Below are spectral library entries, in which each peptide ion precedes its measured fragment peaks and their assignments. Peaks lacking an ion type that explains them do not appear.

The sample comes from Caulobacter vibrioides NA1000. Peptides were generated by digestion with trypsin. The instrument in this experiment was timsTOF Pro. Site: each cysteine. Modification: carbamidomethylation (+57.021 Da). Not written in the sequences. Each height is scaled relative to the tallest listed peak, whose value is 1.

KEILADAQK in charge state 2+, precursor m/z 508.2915
1. {346.212, 0.128} y3
2. {353.219, 0.027} b3-H2O
3. {354.204, 0.040} b3-NH3
4. {371.190, 0.026} LADA internal
5. {461.237, 0.081} y4
6. {484.315, 0.064} b4
7. {532.270, 0.179} y5
8. {645.352, 0.207} y6
9. {670.375, 0.103} b6
10. {741.412, 0.068} b7
11. {758.440, 0.286} y7
12. {869.458, 0.026} b8
13. {887.482, 0.285} y8
14. {1015.581, 1.000} precursor
Posterior probability: 99%

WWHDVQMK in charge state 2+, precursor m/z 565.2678
1. {253.095, 0.054} HD internal
2. {345.169, 0.153} a2
3. {379.185, 0.103} y6++
4. {389.184, 0.052} y3-NH3
5. {472.227, 0.266} y7++
6. {480.224, 0.094} HDVQ internal
7. {505.278, 0.231} y4
8. {510.224, 0.145} b3
9. {556.752, 0.205} precursor-NH3++
10. {620.309, 0.301} y5
11. {625.251, 0.095} b4
12. {757.364, 1.000} y6
13. {852.385, 0.079} b6
14. {926.421, 0.088} y7-NH3
15. {943.458, 0.145} y7
16. {983.435, 0.173} b7
17. {1129.522, 0.837} precursor
Posterior probability: 99%

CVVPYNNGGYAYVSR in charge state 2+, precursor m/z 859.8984
1. {232.113, 0.054} a2
2. {260.107, 0.161} b2
3. {262.154, 0.022} y2
4. {331.182, 0.048} a3
5. {359.176, 0.299} b3
6. {361.219, 0.014} y3
7. {375.167, 0.020} PYN internal
8. {456.225, 0.014} b4
9. {524.283, 0.024} y4
10. {595.316, 0.017} y5
11. {619.290, 0.015} b5
12. {672.306, 0.036} y12-NH3++
13. {733.334, 0.020} b6
14. {847.381, 0.012} b7
15. {872.421, 0.023} y8
16. {986.466, 0.058} y9
17. {1100.514, 0.047} y10
18. {1360.627, 1.000} y12
19. {1459.695, 0.174} y13
20. {1718.785, 0.432} precursor
Posterior probability: 99%

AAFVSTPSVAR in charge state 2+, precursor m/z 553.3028
1. {290.147, 0.146} b3
2. {361.219, 0.041} a4
3. {389.215, 0.052} b4
4. {476.249, 0.028} b5
5. {512.286, 0.018} y5-NH3
6. {529.307, 0.355} y5
7. {544.784, 0.018} precursor-NH3++
8. {559.284, 0.029} b6-H2O
9. {612.346, 0.020} y6-H2O
10. {630.354, 0.156} y6
11. {717.387, 1.000} y7
12. {798.447, 0.019} y8-H2O
13. {816.455, 0.297} y8
14. {963.530, 0.050} y9
Posterior probability: 99%